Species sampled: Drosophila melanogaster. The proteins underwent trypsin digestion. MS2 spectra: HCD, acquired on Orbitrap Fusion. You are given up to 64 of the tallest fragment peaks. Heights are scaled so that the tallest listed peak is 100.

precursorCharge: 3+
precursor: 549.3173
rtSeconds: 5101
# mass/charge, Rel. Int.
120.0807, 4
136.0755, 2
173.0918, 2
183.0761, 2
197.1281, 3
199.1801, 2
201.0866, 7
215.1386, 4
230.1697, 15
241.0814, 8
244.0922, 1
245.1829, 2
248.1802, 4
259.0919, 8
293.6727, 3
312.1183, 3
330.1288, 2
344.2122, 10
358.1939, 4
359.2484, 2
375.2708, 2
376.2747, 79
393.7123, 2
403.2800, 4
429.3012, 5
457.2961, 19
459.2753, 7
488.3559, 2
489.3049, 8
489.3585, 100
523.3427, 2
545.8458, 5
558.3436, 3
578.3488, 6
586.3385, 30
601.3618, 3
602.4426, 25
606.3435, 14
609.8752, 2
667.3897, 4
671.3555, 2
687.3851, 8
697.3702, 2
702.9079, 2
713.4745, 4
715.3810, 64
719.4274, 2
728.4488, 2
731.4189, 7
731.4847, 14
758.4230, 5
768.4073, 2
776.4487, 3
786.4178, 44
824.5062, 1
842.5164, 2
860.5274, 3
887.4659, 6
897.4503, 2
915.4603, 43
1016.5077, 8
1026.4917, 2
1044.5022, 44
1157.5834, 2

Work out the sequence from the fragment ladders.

At charge 3+, a precursor m/z of 549.3173 gives a neutral mass of 1644.930 Da.

y series from the C-terminal end, starting value H2O + H+ (19.018):
y1 376.2747: +357.2569 = K(+229.16)
y2 489.3585: +113.0838 = L/I
y3 602.4426: +113.0841 = L/I
y4 731.4847: +129.0421 = E
y5 860.5274: +129.0427 = E
Beyond the last y ion, up to the whole peptide (MH+): 785.41 = a gap of unknown composition

For the b series, read from the N-terminus and start from a proton (1.007):
b1 344.2122: +343.2049 = N with the terminal +229.16
b2 457.2961: +113.0839 = L/I
b3 586.3385: +129.0424 = E
b4 715.3810: +129.0425 = E
b5 786.4178: +71.0368 = A
b6 915.4603: +129.0425 = E
b7 1044.5022: +129.0419 = E
b8 1157.5834: +113.0812 = L/I
From the last b ion to the whole peptide (MH+, less water): 470.34 = maybe K(+229.16) + L/I; order not shown

Assigned peptide [TMT6plex]-NIEEAEEILK[TMT6plex], theoretical mass 1644.934 Da. The masses do not tell L from I, so that choice is not read from the ladders.

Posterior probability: 99%
Marked peaks:
* 376.2747 = y1
* 489.3585 = y2
* 245.1829 = y2^2
* 602.4426 = y3
* 731.4847 = y4
* 860.5274 = y5
* 344.2122 = b1
* 457.2961 = b2
* 586.3385 = b3
* 715.3810 = b4
* 786.4178 = b5
* 915.4603 = b6
* 1044.5022 = b7
* 1157.5834 = b8
* 359.2484 = y1-NH3
* 713.4745 = y4-H2O
* 842.5164 = y5-H2O
* 697.3702 = b4-H2O
* 768.4073 = b5-H2O
* 897.4503 = b6-H2O
* 1026.4917 = b7-H2O
* 429.3012 = a2
* 558.3436 = a3
* 687.3851 = a4
* 758.4230 = a5
* 887.4659 = a6
* 1016.5077 = a7
* 173.0918 = internal EA-CO
* 183.0761 = internal EA-H2O
* 201.0866 = internal EA
* 241.0814 = internal EE-H2O
* 259.0919 = internal EE
* 312.1183 = internal EEA-H2O
* 330.1288 = internal EEA
* 230.1697 = tag ion